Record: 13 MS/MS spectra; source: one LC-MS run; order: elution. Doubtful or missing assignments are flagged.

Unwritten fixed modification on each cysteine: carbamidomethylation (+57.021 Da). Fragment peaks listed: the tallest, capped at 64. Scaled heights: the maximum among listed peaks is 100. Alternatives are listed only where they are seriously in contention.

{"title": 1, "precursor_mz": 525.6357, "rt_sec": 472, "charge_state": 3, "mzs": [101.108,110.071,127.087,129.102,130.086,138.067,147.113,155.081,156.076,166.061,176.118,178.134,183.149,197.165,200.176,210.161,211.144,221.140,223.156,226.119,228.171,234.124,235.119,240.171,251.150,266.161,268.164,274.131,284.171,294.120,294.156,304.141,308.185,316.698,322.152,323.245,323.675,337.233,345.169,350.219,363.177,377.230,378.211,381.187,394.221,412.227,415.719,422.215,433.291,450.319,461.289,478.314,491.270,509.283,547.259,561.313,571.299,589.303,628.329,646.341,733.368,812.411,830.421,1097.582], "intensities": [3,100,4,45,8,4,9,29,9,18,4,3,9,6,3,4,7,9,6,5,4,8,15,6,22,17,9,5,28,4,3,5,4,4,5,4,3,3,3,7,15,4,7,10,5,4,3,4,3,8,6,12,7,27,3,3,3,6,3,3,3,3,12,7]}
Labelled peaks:
y1: 147.11
y2: 284.17
y3: 412.23
y4: 509.28
y5: 646.34
y5 2+: 323.68
y6: 733.37
y7: 830.42
y7 2+: 415.72
y10: 1097.58
b2: 228.17
b4: 478.31
b6 2+: 316.70
y1-H2O: 129.10
y1-NH3: 130.09
y2-H2O: 266.16
y3-H2O: 394.22
y4-H2O: 491.27
y7-H2O: 812.41
b2-H2O: 210.16
b2-NH3: 211.14
b3-H2O: 323.25
b4-NH3: 461.29
b6-NH3 2+: 308.19
a1: 101.11
a2: 200.18
a4: 450.32
int PG-CO: 127.09
int PG: 155.08
int IH-CO: 223.16
int PQ: 226.12
int HP: 235.12
int IH: 251.15
int PGL: 268.16
int PSH-H2O: 304.14
int PSH: 322.15
int VIH: 350.22
int HPQ: 363.18
int PSHPQ: 547.26
immonium H: 110.07
Best match: KVIHPGLPSHPQHK, 0.99
Molecular formula: C72H115N23O17
Precursor mass error: +0.7 ppm

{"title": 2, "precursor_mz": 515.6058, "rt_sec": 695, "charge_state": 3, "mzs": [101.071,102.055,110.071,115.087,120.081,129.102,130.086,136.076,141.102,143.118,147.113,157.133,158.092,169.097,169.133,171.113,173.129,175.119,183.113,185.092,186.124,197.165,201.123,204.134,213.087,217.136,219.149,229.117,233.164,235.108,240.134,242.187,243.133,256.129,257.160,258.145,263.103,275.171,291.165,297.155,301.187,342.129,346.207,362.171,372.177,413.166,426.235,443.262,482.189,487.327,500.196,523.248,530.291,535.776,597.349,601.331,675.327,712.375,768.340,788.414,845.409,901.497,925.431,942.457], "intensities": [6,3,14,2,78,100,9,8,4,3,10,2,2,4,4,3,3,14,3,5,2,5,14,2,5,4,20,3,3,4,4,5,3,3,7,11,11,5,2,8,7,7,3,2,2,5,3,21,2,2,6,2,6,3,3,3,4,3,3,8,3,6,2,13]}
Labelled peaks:
y1: 147.11
y2: 275.17
y3: 346.21
y4: 443.26
y5: 530.29
y6: 601.33
y8: 845.41
y9: 942.46
y10 2+: 535.78
b3: 362.17
y1-H2O: 129.10
y1-NH3: 130.09
y2-H2O: 257.16
y2-NH3: 258.15
y4-NH3: 426.24
y9-NH3: 925.43
a2: 219.15
int ASP: 256.13
int PAQ: 297.16
int PDE: 342.13
int PDEA: 413.17
int PDEAS: 500.20
immonium Q: 101.07
immonium E: 102.06
immonium F: 120.08
Best match: VFDIKPDEASPAQK, 0.99
Molecular formula: C69H109N17O23
Precursor mass error: +4.8 ppm

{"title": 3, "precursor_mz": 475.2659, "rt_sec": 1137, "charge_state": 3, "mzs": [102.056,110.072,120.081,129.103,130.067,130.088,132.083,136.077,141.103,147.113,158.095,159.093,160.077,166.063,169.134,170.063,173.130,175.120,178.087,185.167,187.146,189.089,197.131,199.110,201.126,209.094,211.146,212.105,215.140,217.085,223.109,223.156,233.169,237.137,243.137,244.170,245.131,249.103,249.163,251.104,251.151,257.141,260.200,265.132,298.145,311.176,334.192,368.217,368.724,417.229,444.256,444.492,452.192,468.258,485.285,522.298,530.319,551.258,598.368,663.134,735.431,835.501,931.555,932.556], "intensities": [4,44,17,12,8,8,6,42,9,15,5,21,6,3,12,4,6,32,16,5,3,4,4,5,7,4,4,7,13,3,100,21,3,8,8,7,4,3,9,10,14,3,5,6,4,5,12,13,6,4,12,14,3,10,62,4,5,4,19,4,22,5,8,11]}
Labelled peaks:
y1: 175.12
y4: 485.29
y5: 598.37
y6: 735.43
y6 2+: 368.22
y8: 931.56
b2: 251.10
y1-NH3: 158.10
y4-NH3: 468.26
a2: 223.11
int PV-CO: 169.13
int PV: 197.13
int IP: 211.15
int PN: 212.11
int IE-CO: 215.14
int HI-CO: 223.16
int VH: 237.14
int IE: 243.14
int HI: 251.15
int PVH: 334.19
immonium E: 102.06
immonium H: 110.07
immonium Y: 136.08
Best match: SYIEPVHIPNVR, 0.99
Molecular formula: C65H102N18O18
Precursor mass error: +9.8 ppm

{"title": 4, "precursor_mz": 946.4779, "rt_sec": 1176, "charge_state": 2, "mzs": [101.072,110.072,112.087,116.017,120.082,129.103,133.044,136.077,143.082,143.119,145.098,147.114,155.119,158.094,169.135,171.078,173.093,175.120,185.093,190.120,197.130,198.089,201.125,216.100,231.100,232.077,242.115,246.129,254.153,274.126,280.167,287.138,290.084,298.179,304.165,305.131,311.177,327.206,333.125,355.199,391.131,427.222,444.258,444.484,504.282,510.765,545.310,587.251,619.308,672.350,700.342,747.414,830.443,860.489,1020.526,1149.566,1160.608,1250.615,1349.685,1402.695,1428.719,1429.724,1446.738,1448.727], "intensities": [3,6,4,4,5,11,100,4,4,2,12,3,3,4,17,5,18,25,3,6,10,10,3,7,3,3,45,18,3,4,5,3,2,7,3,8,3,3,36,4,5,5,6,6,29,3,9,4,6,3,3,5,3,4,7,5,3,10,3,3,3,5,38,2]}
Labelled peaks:
y1: 175.12
y2: 304.17
y4: 504.28
y5: 619.31
y7: 860.49
y8: 1020.53
y8 2+: 510.77
y9: 1149.57
y10: 1250.62
y11: 1349.69
y12: 1446.74
b2: 173.09
b3: 333.13
y1-NH3: 158.09
y2-NH3: 287.14
y12-H2O: 1428.72
a2: 145.10
a3: 305.13
int PVT-H2O: 280.17
int PVT: 298.18
int TEC: 391.13
int PVTE: 427.22
int PVTEC: 587.25
int PVTECL: 700.34
immonium R-NH3: 112.09
immonium C(cam): 133.04
Best match: TACIPVTECLKDTVER, 0.99
Molecular formula: C78H134N22O28S2
Precursor mass error: +12.3 ppm

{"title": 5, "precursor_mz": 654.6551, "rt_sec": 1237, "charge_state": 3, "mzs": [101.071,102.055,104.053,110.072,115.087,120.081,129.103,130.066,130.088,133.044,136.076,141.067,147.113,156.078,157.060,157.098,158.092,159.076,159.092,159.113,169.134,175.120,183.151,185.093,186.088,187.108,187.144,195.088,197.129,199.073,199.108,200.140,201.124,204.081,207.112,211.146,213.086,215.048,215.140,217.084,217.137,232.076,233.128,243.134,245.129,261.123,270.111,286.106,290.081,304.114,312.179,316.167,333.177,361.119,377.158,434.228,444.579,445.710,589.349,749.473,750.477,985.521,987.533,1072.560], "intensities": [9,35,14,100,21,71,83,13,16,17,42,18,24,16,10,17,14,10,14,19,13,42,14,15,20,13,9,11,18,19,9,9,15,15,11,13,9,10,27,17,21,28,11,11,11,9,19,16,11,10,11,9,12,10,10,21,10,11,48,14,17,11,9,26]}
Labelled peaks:
y1: 175.12
y5: 589.35
y9: 985.52
y10: 1072.56
b2: 232.08
b3: 361.12
y1-NH3: 158.09
a2: 204.08
int SSE-H2O: 286.11
int SSE: 304.11
immonium E: 102.06
immonium H: 110.07
immonium F: 120.08
immonium C(cam): 133.04
Best match: ACELSSELSGTTHPVAFR, 0.40

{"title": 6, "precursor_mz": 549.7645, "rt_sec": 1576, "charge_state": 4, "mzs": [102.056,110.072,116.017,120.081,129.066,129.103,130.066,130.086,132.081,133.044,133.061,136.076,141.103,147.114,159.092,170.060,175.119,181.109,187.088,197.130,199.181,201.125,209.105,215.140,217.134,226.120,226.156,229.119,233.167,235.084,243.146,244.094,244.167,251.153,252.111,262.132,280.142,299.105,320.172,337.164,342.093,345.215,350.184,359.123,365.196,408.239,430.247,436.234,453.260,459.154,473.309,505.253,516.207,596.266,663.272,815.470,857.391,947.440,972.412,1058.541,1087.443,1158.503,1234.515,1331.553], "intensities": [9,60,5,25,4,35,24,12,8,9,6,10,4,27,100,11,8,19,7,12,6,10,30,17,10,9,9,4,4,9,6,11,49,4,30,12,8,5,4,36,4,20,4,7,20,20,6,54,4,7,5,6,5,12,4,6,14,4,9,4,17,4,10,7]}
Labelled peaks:
y1: 147.11
y2: 244.17
y3: 430.25
b2: 209.11
b3: 280.14
b4: 337.16
b5: 436.23
y1-H2O: 129.10
y1-NH3: 130.09
y2-H2O: 226.16
b3-H2O: 262.13
a2: 181.11
a5: 408.24
int AG: 129.07
int VP: 197.13
int PMDD: 459.15
int DDER: 516.21
immonium E: 102.06
immonium H: 110.07
immonium F: 120.08
immonium W: 159.09
Best match: HAAGVPFDDERIPMDDWPK, 0.90
Molecular formula: C98H142N26O30S
Precursor mass error: +8.3 ppm

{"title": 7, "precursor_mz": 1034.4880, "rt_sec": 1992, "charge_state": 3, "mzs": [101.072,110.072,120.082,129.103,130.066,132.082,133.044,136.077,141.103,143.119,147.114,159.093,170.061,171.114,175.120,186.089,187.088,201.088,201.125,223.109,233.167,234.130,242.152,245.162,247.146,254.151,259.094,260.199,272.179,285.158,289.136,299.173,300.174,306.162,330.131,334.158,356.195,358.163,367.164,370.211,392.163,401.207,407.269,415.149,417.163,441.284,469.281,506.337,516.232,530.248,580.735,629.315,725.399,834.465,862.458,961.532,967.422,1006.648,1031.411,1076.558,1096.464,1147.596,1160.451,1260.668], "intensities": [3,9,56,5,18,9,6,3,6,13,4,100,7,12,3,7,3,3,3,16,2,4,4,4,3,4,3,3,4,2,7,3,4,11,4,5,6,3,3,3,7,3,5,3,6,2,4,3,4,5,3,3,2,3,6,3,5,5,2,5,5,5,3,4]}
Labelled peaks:
y2: 223.11
b2: 171.11
b4: 356.20
b5: 469.28
b7: 725.40
b8: 862.46
b9: 961.53
b10: 1076.56
b11: 1147.60
b12: 1260.67
a2: 143.12
a5: 441.28
a8: 834.47
int GQ: 186.09
int QL: 242.15
int IW-CO: 272.18
int VGQ: 285.16
int GQL: 299.17
int IW: 300.17
int WF-CO: 306.16
int WF: 334.16
int DEI: 358.16
int QLQ: 370.21
immonium Q: 101.07
immonium H: 110.07
immonium F: 120.08
immonium C(cam): 133.04
immonium W: 159.09
Best match: AVGQLQQHVDAICPPSM[+15.9949]RDESDEIWFG, 0.80; or AVGQLQQHVDAICPPSMRDESDEIW[+15.9949]FG, 0.05

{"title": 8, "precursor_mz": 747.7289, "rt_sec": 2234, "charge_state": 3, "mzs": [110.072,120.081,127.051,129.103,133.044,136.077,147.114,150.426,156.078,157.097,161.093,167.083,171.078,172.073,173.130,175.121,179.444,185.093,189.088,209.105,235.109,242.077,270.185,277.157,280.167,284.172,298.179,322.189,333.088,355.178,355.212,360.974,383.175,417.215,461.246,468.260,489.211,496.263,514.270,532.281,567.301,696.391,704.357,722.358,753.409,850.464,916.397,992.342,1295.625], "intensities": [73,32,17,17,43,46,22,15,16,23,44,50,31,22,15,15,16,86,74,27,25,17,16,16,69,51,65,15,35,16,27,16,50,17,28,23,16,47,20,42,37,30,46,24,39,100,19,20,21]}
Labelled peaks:
y1: 147.11
y2: 284.17
y3: 355.21
y6: 696.39
y7: 753.41
y8: 850.46
y12: 1295.63
b2: 189.09
y1-H2O: 129.10
y8-NH3 2+: 417.22
b2-H2O: 171.08
a2: 161.09
int SIP-H2O: 280.17
int SIP: 298.18
int LAH: 322.19
int GDC: 333.09
int PGPM: 383.18
int PGPML: 496.26
int PSIYA: 532.28
int PGPMLA: 567.30
immonium H: 110.07
immonium C(cam): 133.04
immonium Y: 136.08
Best match: TSIPSIYAIGDCIPGPMLAHK, 0.90
Molecular formula: C100H161N25O29S2
Precursor mass error: +14.1 ppm

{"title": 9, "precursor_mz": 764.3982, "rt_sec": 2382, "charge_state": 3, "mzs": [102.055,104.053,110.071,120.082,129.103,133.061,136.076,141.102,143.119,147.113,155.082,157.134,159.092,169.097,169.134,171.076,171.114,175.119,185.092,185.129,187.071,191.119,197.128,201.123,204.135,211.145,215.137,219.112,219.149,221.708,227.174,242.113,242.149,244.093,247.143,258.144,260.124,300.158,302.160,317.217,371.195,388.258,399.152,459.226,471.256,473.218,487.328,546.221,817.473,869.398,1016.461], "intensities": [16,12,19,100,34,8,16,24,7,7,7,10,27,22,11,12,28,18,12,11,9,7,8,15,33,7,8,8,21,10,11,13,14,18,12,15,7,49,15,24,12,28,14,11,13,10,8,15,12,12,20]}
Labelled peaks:
y1: 147.11
y2: 204.14
y3: 317.22
y4: 388.26
y5: 487.33
y9: 817.47
b2: 169.10
b5: 471.26
b9: 869.40
b10: 1016.46
y1-H2O: 129.10
a2: 141.10
int ATS-H2O: 242.11
int AVA: 242.15
int SAV: 258.14
int ATS: 260.12
int PGDE: 399.15
int VLDM: 459.23
int PGDEF: 546.22
immonium E: 102.06
immonium M: 104.05
immonium F: 120.08
Best match: APSSKPGDEFVLDMATSAVALGK, 0.90
Molecular formula: C100H163N25O34S
Precursor mass error: +9.3 ppm

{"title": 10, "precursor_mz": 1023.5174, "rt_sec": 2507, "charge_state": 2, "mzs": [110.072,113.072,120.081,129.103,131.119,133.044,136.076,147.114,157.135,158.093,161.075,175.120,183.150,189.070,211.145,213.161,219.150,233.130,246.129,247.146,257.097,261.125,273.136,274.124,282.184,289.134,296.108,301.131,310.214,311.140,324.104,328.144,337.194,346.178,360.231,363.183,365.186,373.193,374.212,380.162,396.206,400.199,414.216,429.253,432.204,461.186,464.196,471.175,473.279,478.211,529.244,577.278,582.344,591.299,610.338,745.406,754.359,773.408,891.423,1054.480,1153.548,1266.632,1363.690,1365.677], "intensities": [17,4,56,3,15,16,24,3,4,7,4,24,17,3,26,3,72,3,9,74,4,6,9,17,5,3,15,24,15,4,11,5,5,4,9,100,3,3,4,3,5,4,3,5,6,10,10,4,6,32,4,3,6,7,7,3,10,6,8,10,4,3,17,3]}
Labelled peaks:
y1: 175.12
y3: 363.18
y4: 478.21
y5: 591.30
y6: 754.36
y7: 891.42
y8: 1054.48
y9: 1153.55
y9 2+: 577.28
y10: 1266.63
y11: 1363.69
b2: 247.15
b3: 360.23
y1-NH3: 158.09
y2-NH3: 289.13
y4-NH3: 461.19
a2: 219.15
int GM-CO: 161.08
int PL-CO: 183.15
int GM: 189.07
int PL: 211.15
int VL: 213.16
int YP-CO: 233.13
int LC-CO: 246.13
int YP: 261.13
int YH-CO: 273.14
int LC: 274.12
int CY-CO: 296.11
int YH: 301.13
int PLV: 310.21
int CY: 324.10
int VLC: 373.19
int YPL: 374.21
int VYH: 400.20
int HYL: 414.22
int YHY: 464.20
int YPLV: 473.28
int HYLN[+0.9840]: 529.24
int PLVYH: 610.34
immonium H: 110.07
immonium F: 120.08
immonium C(cam): 133.04
immonium Y: 136.08
Best match: FVLCYPLVYHYLN[+0.9840]GMR, 0.99
Molecular formula: C97H140N22O23S2
Precursor mass error: +14.6 ppm

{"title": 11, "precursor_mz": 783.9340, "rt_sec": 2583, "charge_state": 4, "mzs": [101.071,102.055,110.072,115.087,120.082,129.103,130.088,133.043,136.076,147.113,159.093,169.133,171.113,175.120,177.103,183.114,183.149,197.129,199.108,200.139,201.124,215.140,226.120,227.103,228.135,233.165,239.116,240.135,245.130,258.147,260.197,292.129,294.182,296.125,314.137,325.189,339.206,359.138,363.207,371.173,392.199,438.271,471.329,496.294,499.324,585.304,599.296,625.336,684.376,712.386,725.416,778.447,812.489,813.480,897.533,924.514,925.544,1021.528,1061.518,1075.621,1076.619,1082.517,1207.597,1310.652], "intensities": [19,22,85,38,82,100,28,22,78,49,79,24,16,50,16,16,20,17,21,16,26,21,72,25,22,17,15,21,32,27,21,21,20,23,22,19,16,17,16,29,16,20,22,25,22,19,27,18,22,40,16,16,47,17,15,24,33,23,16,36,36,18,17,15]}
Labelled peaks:
y1: 147.11
y8: 812.49
b5: 499.32
b7: 725.42
b7 2+: 363.21
b9: 925.54
y1-H2O: 129.10
y1-NH3: 130.09
y2-H2O: 258.15
a5: 471.33
int VAG: 228.14
int PES-H2O: 296.13
int PES: 314.14
int PVAG: 325.19
int PVAGL: 438.27
immonium Q: 101.07
immonium E: 102.06
immonium H: 110.07
immonium Y: 136.08
immonium W: 159.09
Best match: KISGLPESLPQINWDAYAHTVPVAGLVEK, 0.60

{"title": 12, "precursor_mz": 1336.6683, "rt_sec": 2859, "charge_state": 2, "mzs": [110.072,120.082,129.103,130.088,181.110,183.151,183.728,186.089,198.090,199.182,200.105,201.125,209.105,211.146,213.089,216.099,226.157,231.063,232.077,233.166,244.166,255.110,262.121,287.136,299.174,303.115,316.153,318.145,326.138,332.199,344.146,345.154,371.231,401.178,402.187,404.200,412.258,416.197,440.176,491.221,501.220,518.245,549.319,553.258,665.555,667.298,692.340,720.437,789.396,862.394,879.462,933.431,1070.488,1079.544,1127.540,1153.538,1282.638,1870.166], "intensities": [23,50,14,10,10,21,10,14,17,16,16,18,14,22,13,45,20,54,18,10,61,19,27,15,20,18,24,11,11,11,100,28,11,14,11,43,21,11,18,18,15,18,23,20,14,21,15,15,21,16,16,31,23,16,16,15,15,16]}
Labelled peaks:
y2: 244.17
y3: 404.20
y4: 518.25
y7: 862.39
y8: 933.43
y9: 1070.49
y11: 1282.64
b2: 231.06
b3: 344.15
b4: 491.22
y1-H2O: 129.10
y1-NH3: 130.09
y2-H2O: 226.16
y4-NH3: 501.22
b3-H2O: 326.14
a3: 316.15
int HA-CO: 181.11
int NA: 186.09
int NT-H2O: 198.09
int AQ: 200.11
int SI: 201.13
int HA: 209.11
int NT: 216.10
int AC: 232.08
int FN: 262.12
int TNA: 287.14
int VAQ: 299.17
int ACA: 303.12
int ASIV: 371.23
int NTNA: 401.18
int IVAQ: 412.26
int ACAL: 416.20
immonium H: 110.07
immonium F: 120.08
Best match: DDLFNTNASIVAQLVHACALNCPK isolated at M+1, 0.75; or DDLFNTN[+0.9840]ASIVAQLVHACALNCPK, 0.05

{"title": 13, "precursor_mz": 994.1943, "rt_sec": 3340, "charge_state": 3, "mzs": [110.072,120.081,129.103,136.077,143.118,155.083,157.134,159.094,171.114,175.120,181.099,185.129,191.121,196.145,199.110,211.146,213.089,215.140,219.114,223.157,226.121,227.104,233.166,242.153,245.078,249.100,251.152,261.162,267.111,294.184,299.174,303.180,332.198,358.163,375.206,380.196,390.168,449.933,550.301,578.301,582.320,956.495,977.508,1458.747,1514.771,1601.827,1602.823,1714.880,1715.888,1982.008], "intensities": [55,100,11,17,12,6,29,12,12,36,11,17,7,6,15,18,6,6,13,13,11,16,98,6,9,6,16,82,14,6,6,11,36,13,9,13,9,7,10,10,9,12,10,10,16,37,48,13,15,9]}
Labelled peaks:
y1: 175.12
y7: 956.50
y12: 1514.77
y13: 1601.83
y14: 1714.88
b2: 261.16
b3: 332.20
b15-H2O: 1602.82
a2: 233.17
int GP: 155.08
int AI-CO: 157.13
int PT-CO: 171.11
int PT-H2O: 181.10
int AI: 185.13
int FA-CO: 191.12
int PT: 199.11
int DP: 213.09
int TI: 215.14
int FA: 219.11
int HI-CO: 223.16
int PQ: 226.12
int ED: 245.08
int EH-H2O: 249.10
int HI: 251.15
int EH: 267.11
int IED: 358.16
int IFN: 375.21
int IEH: 380.20
immonium H: 110.07
immonium F: 120.08
immonium Y: 136.08
y14 iso1: 1715.89
Best match: LFAIEDPTIEHISGPQYIFNLYMLR, 0.90
Molecular formula: C140H210N32O38S
Precursor mass error: +13.6 ppm

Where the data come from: Organisms in this study: Rattus norvegicus and Clonorchis sinensis. Experimental condition: time: adult stage. Cleaved with trypsin. The experiment used LTQ Orbitrap Elite as its mass spectrometer.